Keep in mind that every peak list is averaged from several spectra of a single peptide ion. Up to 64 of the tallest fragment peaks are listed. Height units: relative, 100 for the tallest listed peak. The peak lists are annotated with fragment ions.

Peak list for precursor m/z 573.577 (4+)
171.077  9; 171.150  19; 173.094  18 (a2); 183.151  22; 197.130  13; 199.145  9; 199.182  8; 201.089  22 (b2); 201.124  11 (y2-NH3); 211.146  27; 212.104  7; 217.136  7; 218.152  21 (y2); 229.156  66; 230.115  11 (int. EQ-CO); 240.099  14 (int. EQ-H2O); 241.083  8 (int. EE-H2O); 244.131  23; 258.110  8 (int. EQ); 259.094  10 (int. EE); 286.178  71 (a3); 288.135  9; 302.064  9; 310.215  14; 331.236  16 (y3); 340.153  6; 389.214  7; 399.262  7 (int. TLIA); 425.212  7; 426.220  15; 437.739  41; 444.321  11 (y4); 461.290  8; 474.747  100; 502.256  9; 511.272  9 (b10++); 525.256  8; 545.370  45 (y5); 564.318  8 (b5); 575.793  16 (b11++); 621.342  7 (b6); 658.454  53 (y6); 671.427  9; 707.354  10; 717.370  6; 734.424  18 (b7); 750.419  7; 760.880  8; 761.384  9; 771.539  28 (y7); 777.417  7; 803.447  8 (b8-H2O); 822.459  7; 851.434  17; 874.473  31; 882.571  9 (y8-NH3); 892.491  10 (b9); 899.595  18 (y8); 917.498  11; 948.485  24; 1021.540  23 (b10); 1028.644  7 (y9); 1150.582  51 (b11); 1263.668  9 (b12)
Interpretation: AEILHGISAEELEQLITLIAK
Confidence: high
Formula: C103H175N25O33
Protein: Transcriptional regulator SlyA (slyA, P0A8W2)
Location: 112-132
Protein's organism: Escherichia coli
Order not fixed by the main ion series: A1-E2, I3-H5, S8-A9, A20-K21

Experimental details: The sample was taken from Escherichia coli. Which fragmentation method? HCD.